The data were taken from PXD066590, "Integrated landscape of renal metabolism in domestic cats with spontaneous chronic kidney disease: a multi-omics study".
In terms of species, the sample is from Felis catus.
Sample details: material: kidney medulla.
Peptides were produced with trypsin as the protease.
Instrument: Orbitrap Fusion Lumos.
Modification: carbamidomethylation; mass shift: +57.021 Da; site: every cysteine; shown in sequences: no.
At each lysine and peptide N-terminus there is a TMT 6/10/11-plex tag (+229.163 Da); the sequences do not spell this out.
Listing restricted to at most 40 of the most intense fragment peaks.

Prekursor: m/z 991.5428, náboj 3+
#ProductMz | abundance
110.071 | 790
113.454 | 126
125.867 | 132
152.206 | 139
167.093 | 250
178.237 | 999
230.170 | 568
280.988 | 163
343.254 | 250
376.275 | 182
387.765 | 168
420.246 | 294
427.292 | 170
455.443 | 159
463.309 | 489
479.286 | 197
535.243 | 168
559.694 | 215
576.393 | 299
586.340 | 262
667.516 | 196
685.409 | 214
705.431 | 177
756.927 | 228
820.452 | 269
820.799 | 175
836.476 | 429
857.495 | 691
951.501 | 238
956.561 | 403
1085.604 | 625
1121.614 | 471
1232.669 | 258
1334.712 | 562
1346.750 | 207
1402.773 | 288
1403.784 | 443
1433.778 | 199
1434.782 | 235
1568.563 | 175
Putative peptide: LGADVTAVEFLGHVGGVGIDMEISK
Match confidence: 99%
Competing matches: none found
Mods: only the fixed ones; Monoisotopic mass: 2971.6094 Da; Intensity explained: 65%; Cleavages seen: 17 of 24; Protein match: Dihydrolipoyl dehydrogenase (DLD, A0ABI7X6D9); Position in protein: 235-259; Protein's organism: Felis catus; Measured neutral mass: 2971.607 Da
Ion assignments:
mz,ion
376.275,y1
463.309,y2
576.393,y3
705.431,y4
836.476,y5
951.501,y6
1121.614,y8
1334.712,y11
1433.778,y12
343.254,b1
586.340,b4
685.409,b5
857.495,b7
956.561,b8
1085.604,b9
1232.669,b10
1402.773,b12
110.071,imm H
230.170,intact tag
1403.784,b12 isotope
1434.782,y12 isotope